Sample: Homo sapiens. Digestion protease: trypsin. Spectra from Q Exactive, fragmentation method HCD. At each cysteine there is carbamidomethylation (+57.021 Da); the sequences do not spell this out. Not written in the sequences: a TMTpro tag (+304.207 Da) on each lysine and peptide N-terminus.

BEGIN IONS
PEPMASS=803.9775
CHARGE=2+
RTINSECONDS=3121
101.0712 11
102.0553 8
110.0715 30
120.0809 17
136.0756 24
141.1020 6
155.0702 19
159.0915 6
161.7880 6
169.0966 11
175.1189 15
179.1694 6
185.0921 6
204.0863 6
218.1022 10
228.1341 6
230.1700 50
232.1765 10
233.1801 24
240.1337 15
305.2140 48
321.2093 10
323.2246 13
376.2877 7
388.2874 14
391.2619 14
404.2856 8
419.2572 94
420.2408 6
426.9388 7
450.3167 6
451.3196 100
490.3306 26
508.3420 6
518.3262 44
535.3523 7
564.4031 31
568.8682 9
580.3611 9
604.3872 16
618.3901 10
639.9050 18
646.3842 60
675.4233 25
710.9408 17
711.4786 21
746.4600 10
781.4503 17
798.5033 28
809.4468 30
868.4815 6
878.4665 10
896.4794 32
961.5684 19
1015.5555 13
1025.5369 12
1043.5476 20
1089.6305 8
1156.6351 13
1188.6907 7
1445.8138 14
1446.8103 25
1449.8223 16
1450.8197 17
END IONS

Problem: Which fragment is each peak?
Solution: y1 +K = 451.3196, y2 +I = 564.4031, y3 +F = 711.4786, y4 +S = 798.5033, y5 +Y = 961.5684, y6 +Q = 1089.6305, y7 +V = 1188.6907, b1 +N = 419.2572, b2 +V = 518.3262, b3 +Q = 646.3842, b4 +Y = 809.4468, b5 +S = 896.4794, b6 +F = 1043.5476, b7 +I = 1156.6351, b5-18 = 878.4665, b6-18 = 1025.5369, a1 = 391.2619, a2 = 490.3306, a3 = 618.3901, a4 = 781.4503, a5 = 868.4815, a6 = 1015.5555, int(VQ) = 228.1341, imm(Q) = 101.0712, imm(F) = 120.0809, imm(Y) = 136.0756, tag ion = 305.2140

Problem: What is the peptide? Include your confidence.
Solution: NVQYSFIK
Confidence: 0.99
Runners-up: none

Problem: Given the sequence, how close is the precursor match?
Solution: The mass error is +1.8 ppm, as the calculated m/z is 803.9761.